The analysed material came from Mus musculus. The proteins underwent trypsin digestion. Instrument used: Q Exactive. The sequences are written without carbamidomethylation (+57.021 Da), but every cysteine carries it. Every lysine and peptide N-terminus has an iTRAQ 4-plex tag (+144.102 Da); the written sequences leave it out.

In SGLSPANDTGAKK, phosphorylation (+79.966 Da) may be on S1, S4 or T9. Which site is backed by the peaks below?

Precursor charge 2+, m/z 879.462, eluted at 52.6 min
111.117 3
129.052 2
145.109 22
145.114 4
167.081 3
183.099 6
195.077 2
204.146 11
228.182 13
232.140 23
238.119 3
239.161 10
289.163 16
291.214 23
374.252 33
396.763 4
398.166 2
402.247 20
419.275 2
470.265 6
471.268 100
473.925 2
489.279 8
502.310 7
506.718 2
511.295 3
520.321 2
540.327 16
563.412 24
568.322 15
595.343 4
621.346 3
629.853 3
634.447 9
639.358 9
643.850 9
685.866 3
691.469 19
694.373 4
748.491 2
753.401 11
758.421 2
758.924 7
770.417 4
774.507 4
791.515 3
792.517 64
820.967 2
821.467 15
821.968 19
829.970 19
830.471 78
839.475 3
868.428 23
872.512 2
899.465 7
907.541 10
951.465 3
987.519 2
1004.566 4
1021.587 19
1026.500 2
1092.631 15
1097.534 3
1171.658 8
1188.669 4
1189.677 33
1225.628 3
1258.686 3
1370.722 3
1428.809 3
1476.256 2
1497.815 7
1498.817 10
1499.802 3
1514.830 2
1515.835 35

Modified at S4: SGLS(+79.97)PANDTGAKK. Compatible with b1 at 232.140, b2 at 289.163 and b3 at 402.247: S4. Not compatible: S1. Supporting ion data: y5 at 792.517, y7 at 1021.587 and y9 at 1189.677. Fit: S4, not T9.

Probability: 99%
Assignments:
intact tag: 145.109
a1: 204.146
b1: 232.140
b2: 289.163
y1: 291.214
a3: 374.252
int PAND: 398.166
b3: 402.247
b4-98: 471.268
int TGAK: 502.310
y7(2+): 511.295
y2: 563.412
b5-98: 568.322
y9(2+): 595.343
y10-98(2+): 629.853
y3: 634.447
b6-98: 639.358
y4: 691.469
b7-98: 753.401
y5-18: 774.507
y5: 792.517
precursor-98(2+): 830.471
b8-98: 868.428
y6: 907.541
y7-17: 1004.566
y7: 1021.587
b10-98: 1026.500
y8: 1092.631
b11-98: 1097.534
y9-18: 1171.658
y9: 1189.677
y10-98: 1258.686
y12-98: 1428.809